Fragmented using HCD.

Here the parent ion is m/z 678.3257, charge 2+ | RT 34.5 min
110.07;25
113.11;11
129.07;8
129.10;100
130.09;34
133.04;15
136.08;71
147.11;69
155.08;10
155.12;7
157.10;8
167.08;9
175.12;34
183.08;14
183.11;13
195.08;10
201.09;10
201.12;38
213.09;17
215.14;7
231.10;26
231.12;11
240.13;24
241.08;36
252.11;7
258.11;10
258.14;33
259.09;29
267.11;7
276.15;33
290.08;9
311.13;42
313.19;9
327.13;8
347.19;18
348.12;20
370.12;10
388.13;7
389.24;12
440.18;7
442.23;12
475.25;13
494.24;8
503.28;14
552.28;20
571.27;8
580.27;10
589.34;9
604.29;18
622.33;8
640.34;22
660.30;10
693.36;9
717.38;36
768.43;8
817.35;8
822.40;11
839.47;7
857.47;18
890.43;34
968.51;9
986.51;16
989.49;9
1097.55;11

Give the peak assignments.
147.11 y1 +K
276.15 y2 +E
389.24 y3 +L
503.28 y4 +N
640.34 y5 +H
768.43 y6 +K
839.47 y7 +A
968.51 y8 +E
1097.55 y9 +E
259.09 b2 +EE
388.13 b3 +E
129.10 y1-H2O
130.09 y1-NH3
258.14 y2-H2O
622.33 y5-H2O
241.08 b2-H2O
370.12 b3-H2O
231.10 a2
494.24 int(HNLE)
110.07 Imm-H

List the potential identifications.
EEEEAKHNLEK, probability 99%

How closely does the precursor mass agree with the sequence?
The calculated m/z is 678.3255, so the error is +0.3 ppm.

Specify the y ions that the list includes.
y1, y2, y3, y4, y5, y6, y7, y8 and y9.